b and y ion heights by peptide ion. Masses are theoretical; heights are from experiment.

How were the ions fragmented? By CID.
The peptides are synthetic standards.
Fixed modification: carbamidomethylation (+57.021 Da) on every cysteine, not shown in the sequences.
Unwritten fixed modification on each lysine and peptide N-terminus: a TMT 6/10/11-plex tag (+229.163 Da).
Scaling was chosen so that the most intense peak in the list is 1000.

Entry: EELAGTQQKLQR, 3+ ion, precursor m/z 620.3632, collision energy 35
    175.119 | 20 (y1+)
    303.178 | 20 (y2+)
    359.213 | 140 (b1+)
    387.263 | 20 (y4++)
    416.262 | 80 (y3+)
    451.293 | 30 (y5++)
    488.255 | 220 (b2+)
    515.322 | 140 (y6++)
    565.846 | 40 (y7++)
    594.357 | 150 (y8++)
    601.339 | 200 (b3+)
    629.875 | 100 (y9++)
    672.377 | 230 (b4+)
    686.417 | 440 (y10++)
    722.414 | 460 (b9++)
    729.398 | 150 (b5+)
    750.938 | 530 (y11++)
    773.519 | 80 (y4+)
    778.956 | 340 (b10++)
    830.446 | 140 (b6+)
    842.985 | 1000 (b11++)
    901.578 | 30 (y5+)
    958.504 | 60 (b7+)
    1029.637 | 30 (y6+)
    1086.563 | 40 (b8+)
    1187.706 | 30 (y8+)
    1258.743 | 20 (y9+)

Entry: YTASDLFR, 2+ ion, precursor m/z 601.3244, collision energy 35
    175.119 | 40 (y1+)
    322.187 | 20 (y2+)
    393.234 | 90 (b1+)
    435.271 | 790 (y3+)
    494.281 | 40 (b2+)
    550.298 | 10 (y4+)
    565.318 | 50 (b3+)
    637.330 | 20 (y5+)
    652.350 | 40 (b4+)
    708.367 | 50 (y6+)
    767.377 | 1000 (b5+)
    809.415 | 150 (y7+)
    880.461 | 220 (b6+)
    1027.530 | 100 (b7+)

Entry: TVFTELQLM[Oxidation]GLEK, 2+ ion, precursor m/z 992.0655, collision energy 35
    331.218 | 294 (b1+)
    376.276 | 529 (y1+)
    430.286 | 353 (b2+)
    505.318 | 471 (y2+)
    577.355 | 412 (b3+)
    618.402 | 118 (y3+)
    675.424 | 941 (y4+)
    678.402 | 353 (b4+)
    807.445 | 1000 (b5+)
    822.459 | 412 (y5+)
    920.529 | 706 (b6+)
    935.543 | 412 (y6+)
    1048.588 | 941 (b7+)
    1063.602 | 353 (y7+)
    1161.672 | 765 (b8+)
    1176.686 | 412 (y8+)
    1305.729 | 177 (y9+)
    1308.707 | 235 (b9+)
    1406.776 | 235 (y10+)
    1478.813 | 235 (b11+)
    1553.845 | 235 (y11+)
    1607.855 | 235 (b12+)

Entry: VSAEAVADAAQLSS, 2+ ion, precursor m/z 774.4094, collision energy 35
    329.239 | 200 (b1+)
    416.271 | 100 (b2+)
    434.225 | 300 (y4+)
    487.308 | 200 (b3+)
    505.262 | 200 (y5+)
    576.299 | 100 (y6+)
    616.350 | 100 (b4+)
    687.387 | 700 (b5+)
    691.326 | 300 (y7+)
    762.363 | 400 (y8+)
    786.456 | 1000 (b6+)
    857.493 | 600 (b7+)
    932.468 | 100 (y10+)
    972.520 | 400 (b8+)
    1043.557 | 600 (b9+)
    1061.511 | 200 (y11+)
    1114.594 | 900 (b10+)
    1219.580 | 100 (y13+)
    1242.653 | 500 (b11+)

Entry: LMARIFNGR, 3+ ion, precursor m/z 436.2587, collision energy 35
    173.595 | 20 (y3++)
    175.119 | 220 (y1+)
    232.140 | 90 (y2+)
    247.130 | 40 (y4++)
    303.672 | 40 (y5++)
    343.254 | 240 (b1+)
    346.183 | 380 (y3+)
    351.220 | 1000 (b4++)
    381.722 | 40 (y6++)
    407.762 | 120 (b5++)
    417.241 | 260 (y7++)
    474.295 | 440 (b2+)
    481.296 | 180 (b6++)
    482.761 | 190 (y8++)
    493.252 | 870 (y4+)
    538.318 | 430 (b7++)
    545.332 | 320 (b3+)
    566.829 | 950 (b8++)
    606.336 | 620 (y5+)

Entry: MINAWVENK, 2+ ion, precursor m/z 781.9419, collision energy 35
    361.211 | 630 (b1+)
    376.276 | 250 (y1+)
    474.295 | 440 (b2+)
    490.319 | 660 (y2+)
    588.338 | 840 (b3+)
    619.361 | 820 (y3+)
    659.375 | 910 (b4+)
    718.430 | 910 (y4+)
    845.454 | 810 (b5+)
    904.509 | 1000 (y5+)
    944.523 | 630 (b6+)
    975.546 | 560 (y6+)
    1073.565 | 640 (b7+)
    1089.589 | 970 (y7+)
    1187.608 | 200 (b8+)
    1202.673 | 620 (y8+)

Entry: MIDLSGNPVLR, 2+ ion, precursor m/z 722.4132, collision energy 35
    361.211 | 180 (b1+)
    474.295 | 130 (b2+)
    484.324 | 100 (y4+)
    485.769 | 20 (y9++)
    589.322 | 1000 (b3+)
    598.367 | 30 (y5+)
    655.389 | 80 (y6+)
    702.406 | 130 (b4+)
    742.421 | 140 (y7+)
    789.438 | 70 (b5+)
    846.459 | 50 (b6+)
    855.505 | 960 (y8+)
    960.502 | 330 (b7+)
    970.532 | 240 (y9+)
    1083.616 | 220 (y10+)
    1156.623 | 100 (b9+)
    1269.707 | 100 (b10+)

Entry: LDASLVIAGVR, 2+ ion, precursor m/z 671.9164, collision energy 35
    331.209 | 30 (y3+)
    343.254 | 170 (b1+)
    402.246 | 60 (y4+)
    458.281 | 930 (b2+)
    515.330 | 90 (y5+)
    529.318 | 100 (b3+)
    614.398 | 100 (y6+)
    616.350 | 130 (b4+)
    727.482 | 90 (y7+)
    729.434 | 250 (b5+)
    814.515 | 170 (y8+)
    828.503 | 520 (b6+)
    885.552 | 1000 (y9+)
    941.587 | 280 (b7+)
    1000.579 | 460 (y10+)
    1012.624 | 190 (b8+)
    1069.646 | 170 (b9+)
    1168.714 | 120 (b10+)

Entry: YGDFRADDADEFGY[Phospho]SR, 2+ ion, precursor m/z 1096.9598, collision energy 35
    393.234 | 20 (b1+)
    450.255 | 10 (b2+)
    505.181 | 20 (y3+)
    562.202 | 40 (y4+)
    565.282 | 790 (b3+)
    585.275 | 10 (b8++)
    678.307 | 30 (b10++)
    709.271 | 140 (y5+)
    712.350 | 30 (b4+)
    741.288 | 80 (y12++)
    814.823 | 40 (y13++)
    816.362 | 20 (b12++)
    838.313 | 220 (y6+)
    868.451 | 110 (b5+)
    872.336 | 20 (y14++)
    900.847 | 30 (y15++)
    939.489 | 60 (b6+)
    953.340 | 30 (y7+)
    966.388 | 20 (b14++)
    1009.904 | 40 (b15++)
    1024.377 | 820 (y8+)
    1054.516 | 730 (b7+)
    1139.404 | 460 (y9+)
    1169.542 | 1000 (b8+)
    1240.580 | 50 (b9+)
    1254.431 | 40 (y10+)
    1325.468 | 50 (y11+)
    1355.607 | 810 (b10+)
    1481.569 | 10 (y12+)
    1484.649 | 110 (b11+)
    1628.638 | 400 (y13+)
    1631.718 | 50 (b12+)
    1688.739 | 10 (b13+)
    1800.686 | 20 (y15+)

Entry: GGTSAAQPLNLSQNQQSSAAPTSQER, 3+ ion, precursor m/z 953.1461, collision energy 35
    344.213 | 20 (b2+)
    359.180 | 10 (y6++)
    430.217 | 20 (y8++)
    432.220 | 40 (y3+)
    445.261 | 20 (b3+)
    473.733 | 10 (y9++)
    519.252 | 40 (y4+)
    532.293 | 30 (b4+)
    603.330 | 60 (b5+)
    620.300 | 230 (y5+)
    645.308 | 20 (y12++)
    674.367 | 110 (b6+)
    702.329 | 20 (y13++)
    717.353 | 1000 (y6+)
    766.358 | 40 (y14++)
    788.390 | 390 (y7+)
    802.426 | 570 (b7+)
    809.874 | 40 (y15++)
    859.427 | 100 (y8+)
    866.416 | 30 (y16++)
    899.478 | 140 (b8+)
    923.438 | 60 (y17++)
    946.459 | 60 (y9+)
    979.980 | 20 (y18++)
    1012.562 | 140 (b9+)
    1028.506 | 210 (y19++)
    1033.491 | 120 (y10+)
    1092.536 | 30 (y20++)
    1126.605 | 90 (b10+)
    1128.054 | 170 (y21++)
    1161.549 | 50 (y11+)
    1163.573 | 20 (y22++)
    1239.689 | 170 (b11+)
    1289.608 | 30 (y12+)
    1326.721 | 50 (b12+)
    1403.651 | 30 (y13+)
    1454.780 | 50 (b13+)
    1531.710 | 20 (y14+)
    1568.823 | 30 (b14+)
    1618.742 | 40 (y15+)
    1696.882 | 20 (b15+)
    1731.826 | 10 (y16+)

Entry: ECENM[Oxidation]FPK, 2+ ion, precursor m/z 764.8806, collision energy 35
    359.213 | 200 (b1+)
    376.276 | 150 (y1+)
    473.328 | 1000 (y2+)
    519.243 | 90 (b2+)
    620.397 | 290 (y3+)
    648.286 | 380 (b3+)
    881.475 | 180 (y5+)
    909.364 | 180 (b5+)
    1010.518 | 50 (y6+)
    1056.433 | 430 (b6+)
    1153.486 | 40 (b7+)
    1170.548 | 150 (y7+)